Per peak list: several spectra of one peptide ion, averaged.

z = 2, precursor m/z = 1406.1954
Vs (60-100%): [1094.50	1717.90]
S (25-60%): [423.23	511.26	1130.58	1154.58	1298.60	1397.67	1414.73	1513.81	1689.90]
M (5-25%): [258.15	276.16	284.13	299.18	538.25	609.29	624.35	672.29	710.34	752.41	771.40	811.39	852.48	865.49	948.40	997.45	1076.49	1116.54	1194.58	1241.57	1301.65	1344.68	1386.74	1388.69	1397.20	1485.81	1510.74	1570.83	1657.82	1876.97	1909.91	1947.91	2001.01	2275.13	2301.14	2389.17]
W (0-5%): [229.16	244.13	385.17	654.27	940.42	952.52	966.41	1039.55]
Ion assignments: y2-H2O at 258.15; y2 at 276.16; internal-PGE at 284.13; b3 at 299.18; internal-PGET at 385.17; y3 at 423.23; b5 at 511.26; y4 at 538.25; y5 at 609.29; b6 at 624.35; y6 at 710.34; b7 at 752.41; y7 at 811.39; b8 at 865.49; y8 at 940.42; b9 at 952.52; y9 at 997.45; b10 at 1039.55; y10-H2O at 1076.49; y10 at 1094.50; b11 at 1154.58; y11 at 1241.57; y12 at 1298.60; b12 at 1301.65; a13 at 1386.74; p-H2O++ at 1397.20; y13 at 1397.67; b13 at 1414.73; a14 at 1485.81; y14 at 1510.74; b14 at 1513.81; b15 at 1570.83; y15 at 1657.82; a16 at 1689.90; b16 at 1717.90; b19 at 2001.01; y21 at 2301.14; b23 at 2389.17
Possible sequences:
* AARPDIQISSDFIVGFPGETTADFEK | 0.99
Formula: C126H191N31O42 | Calculated mass: 2810.3763 Da | Bonds covered: 21 of 25

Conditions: The sample is from Escherichia coli. Fragmentation by HCD.